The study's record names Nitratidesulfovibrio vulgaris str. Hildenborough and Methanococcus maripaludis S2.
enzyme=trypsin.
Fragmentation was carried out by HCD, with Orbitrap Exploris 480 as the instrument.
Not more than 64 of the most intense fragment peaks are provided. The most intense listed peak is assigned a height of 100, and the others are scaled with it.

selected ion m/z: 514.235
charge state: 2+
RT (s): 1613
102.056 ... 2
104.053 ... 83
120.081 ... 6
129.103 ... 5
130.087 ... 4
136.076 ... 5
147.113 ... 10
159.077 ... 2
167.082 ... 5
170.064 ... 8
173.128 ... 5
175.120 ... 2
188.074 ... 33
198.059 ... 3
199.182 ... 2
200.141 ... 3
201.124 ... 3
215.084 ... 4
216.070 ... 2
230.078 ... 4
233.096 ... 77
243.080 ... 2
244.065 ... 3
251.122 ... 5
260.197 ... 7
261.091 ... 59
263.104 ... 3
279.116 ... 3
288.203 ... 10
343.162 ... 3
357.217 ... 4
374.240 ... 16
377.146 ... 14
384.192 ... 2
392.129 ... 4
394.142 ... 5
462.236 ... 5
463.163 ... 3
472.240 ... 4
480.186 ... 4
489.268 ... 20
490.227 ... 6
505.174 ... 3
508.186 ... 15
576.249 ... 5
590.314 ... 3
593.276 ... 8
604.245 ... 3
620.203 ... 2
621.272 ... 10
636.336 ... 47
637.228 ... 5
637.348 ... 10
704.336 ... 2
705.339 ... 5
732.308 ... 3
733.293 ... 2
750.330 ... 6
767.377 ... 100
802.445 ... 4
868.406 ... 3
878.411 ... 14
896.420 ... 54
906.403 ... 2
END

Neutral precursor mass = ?
(m/z − 1.00728) × 2 = 1026.455 Da.

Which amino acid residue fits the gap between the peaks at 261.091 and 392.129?
Gap 131.038: methionine (M), residue mass 131.040.

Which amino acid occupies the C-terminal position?
Residue: lysine (K).

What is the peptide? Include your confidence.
{"MEMFDNIK": 0.99}

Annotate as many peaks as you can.
102.056 -> immonium E, 104.053 -> immonium M, 120.081 -> immonium F, 129.103 -> y1-H2O, 130.087 -> y1-NH3, 147.113 -> y1, 230.078 -> DN internal, 233.096 -> a2, 243.080 -> b2-H2O, 251.122 -> MF-CO internal, 260.197 -> y2, 261.091 -> b2, 263.104 -> FD internal, 279.116 -> MF internal, 343.162 -> DNI internal, 357.217 -> y3-NH3, 374.240 -> y3, 377.146 -> FDN internal, 384.192 -> y6 2+, 392.129 -> b3, 394.142 -> MFD internal, 472.240 -> y4-NH3, 489.268 -> y4, 490.227 -> FDNI internal, 508.186 -> MFDN internal, 636.336 -> y5, 767.377 -> y6, 878.411 -> y7-H2O, 896.420 -> y7

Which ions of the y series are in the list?
y1, y2, y3, y4, y5, y6 and y7.

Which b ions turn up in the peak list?
b2 and b3.